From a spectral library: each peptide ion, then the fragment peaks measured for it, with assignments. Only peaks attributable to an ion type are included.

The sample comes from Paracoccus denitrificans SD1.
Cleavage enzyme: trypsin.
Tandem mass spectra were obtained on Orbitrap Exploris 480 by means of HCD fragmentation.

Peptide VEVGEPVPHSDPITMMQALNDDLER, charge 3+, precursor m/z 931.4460
* 201.12 / 35 (a2)
* 229.12 / 73 (b2)
* 235.12 / 9 (internal PH)
* 260.11 / 11 (internal MQ)
* 286.14 / 19 (internal EVG)
* 328.19 / 10 (b3)
* 415.18 / 16 (internal EVGE)
* 417.24 / 16 (y3)
* 437.18 / 19 (internal PHSD)
* 486.26 / 9 (a5)
* 514.25 / 15 (b5)
* 528.26 / 10 (y9-H2O++)
* 532.27 / 20 (y4)
* 647.30 / 25 (y5)
* 720.36 / 9 (b14-H2O++)
* 729.37 / 11 (b14++)
* 744.32 / 11 (y6-NH3)
* 761.34 / 58 (y6)
* 874.43 / 74 (y7)
* 926.47 / 13 (b9-H2O)
* 944.49 / 11 (b9)
* 945.46 / 100 (y8)
* 1033.47 / 8 (y18-NH3++)
* 1041.99 / 40 (y18++)
* 1055.51 / 7 (y9-H2O)
* 1056.50 / 27 (y9-NH3)
* 1073.52 / 55 (y9)
* 1140.03 / 16 (y20++)
* 1146.54 / 14 (b11)
* 1204.56 / 38 (y10)
* 1233.08 / 8 (y22++)
* 1233.58 / 19 (y22++ iso1)
* 1282.62 / 15 (y23++)
* 1335.61 / 19 (y11)
* 1356.68 / 14 (b13)
* 1436.65 / 18 (y12)
* 1439.71 / 11 (b14-H2O)
* 1457.73 / 9 (b14)
* 1588.77 / 11 (b15)
* 1646.79 / 19 (y14)
* 1719.80 / 7 (b16)
* 1848.85 / 8 (y16)
Estimated confidence: near certain

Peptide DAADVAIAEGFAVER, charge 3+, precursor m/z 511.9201
* 120.08 / 79 (F immonium)
* 157.13 / 13 (internal AI-CO)
* 159.08 / 60 (a2)
* 171.11 / 17 (internal VA)
* 173.09 / 18 (internal AE-CO)
* 175.12 / 42 (y1)
* 185.13 / 11 (internal AI)
* 187.07 / 47 (b2)
* 201.09 / 17 (internal AE)
* 215.10 / 10 (internal DV)
* 230.11 / 16 (a3)
* 258.11 / 25 (b3)
* 286.14 / 25 (internal ADV)
* 304.16 / 19 (y2)
* 311.17 / 8 (y5++)
* 334.14 / 10 (internal EGF)
* 357.18 / 19 (internal AADV)
* 373.13 / 27 (b4)
* 403.23 / 36 (y3)
* 472.20 / 20 (b5)
* 474.27 / 64 (y4)
* 543.24 / 44 (b6)
* 621.34 / 27 (y5)
* 656.32 / 14 (b7)
* 678.36 / 100 (y6)
* 789.39 / 9 (y7-H2O)
* 807.40 / 48 (y7)
* 878.44 / 62 (y8)
* 991.52 / 11 (y9)
Estimated confidence: very likely

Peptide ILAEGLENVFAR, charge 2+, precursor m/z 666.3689
* 102.06 / 3 (E immonium)
* 175.12 / 11 (y1)
* 199.18 / 100 (a2)
* 227.18 / 71 (b2)
* 246.16 / 8 (y2)
* 258.11 / 8 (internal AEG)
* 298.21 / 16 (b3)
* 300.16 / 2 (internal EGL)
* 314.17 / 6 (internal LAE)
* 371.19 / 5 (internal LAEG)
* 393.22 / 12 (y3)
* 399.26 / 2 (a4)
* 427.25 / 2 (b4)
* 456.28 / 2 (a5)
* 484.28 / 2 (b5)
* 492.29 / 3 (y4)
* 606.34 / 9 (y5)
* 735.38 / 11 (y6)
* 848.46 / 3 (y7)
* 905.48 / 13 (y8)
* 1034.53 / 4 (y9)
* 1105.56 / 6 (y10)
Estimated confidence: near certain

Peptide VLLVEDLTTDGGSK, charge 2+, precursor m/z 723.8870
* 129.10 / 3 (y1-H2O)
* 147.11 / 3 (y1)
* 185.16 / 70 (a2)
* 187.14 / 8 (internal LT-CO)
* 199.18 / 4 (internal LL-CO)
* 201.12 / 4 (internal VE-CO)
* 213.16 / 100 (b2)
* 215.14 / 8 (internal LT)
* 227.18 / 7 (internal LL)
* 229.12 / 4 (internal VE)
* 291.17 / 2 (y3)
* 326.24 / 41 (b3)
* 342.20 / 3 (internal LVE)
* 344.14 / 2 (internal VED)
* 348.19 / 17 (y4)
* 397.32 / 4 (a4)
* 425.31 / 3 (b4)
* 455.29 / 2 (internal LLVE)
* 457.23 / 4 (internal LVED)
* 463.21 / 7 (y5)
* 546.25 / 1 (y6-H2O)
* 564.26 / 12 (y6)
* 665.31 / 21 (y7)
* 778.39 / 15 (y8)
* 893.42 / 27 (y9)
* 1004.45 / 8 (y10-H2O)
* 1022.46 / 59 (y10)
* 1103.51 / 3 (y11-H2O)
* 1121.53 / 45 (y11)
* 1234.62 / 32 (y12)
* 1347.69 / 2 (y13)
Estimated confidence: near certain